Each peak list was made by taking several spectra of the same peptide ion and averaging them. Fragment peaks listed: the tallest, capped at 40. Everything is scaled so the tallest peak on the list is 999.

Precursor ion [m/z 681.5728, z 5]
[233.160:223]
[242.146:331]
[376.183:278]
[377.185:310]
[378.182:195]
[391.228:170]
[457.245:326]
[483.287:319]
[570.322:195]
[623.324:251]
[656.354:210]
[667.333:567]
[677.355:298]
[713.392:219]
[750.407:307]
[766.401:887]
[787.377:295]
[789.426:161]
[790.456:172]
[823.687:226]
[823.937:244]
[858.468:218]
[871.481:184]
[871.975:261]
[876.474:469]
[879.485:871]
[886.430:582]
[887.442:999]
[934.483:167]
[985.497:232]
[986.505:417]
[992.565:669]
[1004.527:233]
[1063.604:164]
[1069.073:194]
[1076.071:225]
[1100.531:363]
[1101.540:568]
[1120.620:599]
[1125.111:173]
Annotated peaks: [(391.228, "y3 +FPK"), (789.426, "y7"), (876.474, "y8 +S"), (1004.527, "y9 +Q"), (656.354, "y12^2 +GHL"), (871.481, "y16^2"), (1125.111, "y21^2"), (750.407, "y21^3"), (858.468, "y8-H2O"), (986.505, "y9-H2O"), (233.160, "a2"), (376.183, "internal-LDF"), (871.975, "y16^2 M+1")]
Peptide call: IFSHMKPNSILGLSHGFLLGHLQSLGLDFPK, tentative, 60%

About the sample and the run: The origin of the sample is Zea mays. The peptide ions were fragmented by CID.